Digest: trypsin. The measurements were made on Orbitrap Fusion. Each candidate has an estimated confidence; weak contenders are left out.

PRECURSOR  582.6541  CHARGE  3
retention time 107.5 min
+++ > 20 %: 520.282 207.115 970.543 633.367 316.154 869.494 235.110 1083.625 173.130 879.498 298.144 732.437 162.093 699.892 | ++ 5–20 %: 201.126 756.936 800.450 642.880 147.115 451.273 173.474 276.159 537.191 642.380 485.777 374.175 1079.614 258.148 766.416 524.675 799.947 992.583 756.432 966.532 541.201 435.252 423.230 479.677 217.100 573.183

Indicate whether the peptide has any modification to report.
No, nothing to report.

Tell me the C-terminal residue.
K = lysine.

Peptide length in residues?
15 residues.

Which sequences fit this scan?
FSLDSLITHVLPFEK - near certain

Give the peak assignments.
147.115 [y1 +K], 276.159 [y2 +E], 423.230 [y3 +F], 520.282 [y4 +P], 633.367 [y5 +L], 732.437 [y6 +V], 869.494 [y7 +H], 435.252 [y7++], 970.543 [y8 +T], 485.777 [y8++], 1083.625 [y9 +I], 642.380 [y11++ +SL], 699.892 [y12++ +D], 756.432 [y13++ +L], 799.947 [y14++ +S], 235.110 [b2 +FS], 258.148 [y2-H2O], 217.100 [b2-H2O], 207.115 [a2], 173.130 [int. SL-CO], 201.126 [int. SL], 298.144 [int. SLD-H2O], 316.154 [int. SLD], 374.175 [int. PFE], 451.273 [int. ITHV], 642.880 [y11++ isotope], 756.936 [y13++ isotope], 800.450 [y14++ isotope]

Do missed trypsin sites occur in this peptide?
Missed cleavages: none.

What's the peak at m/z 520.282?
The ion observed at m/z 520.282 is y4. It represents the last 4 residues (PFEK), charge 1+.

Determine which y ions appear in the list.
y1, y2, y3, y4, y5, y6, y7, y8, y9, y11, y12, y13 and y14.

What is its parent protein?
alcohol dehydrogenase (ADH1C, A0A5G2QDU0), residues 354 to 368; it is shared, with other genes numbering 14.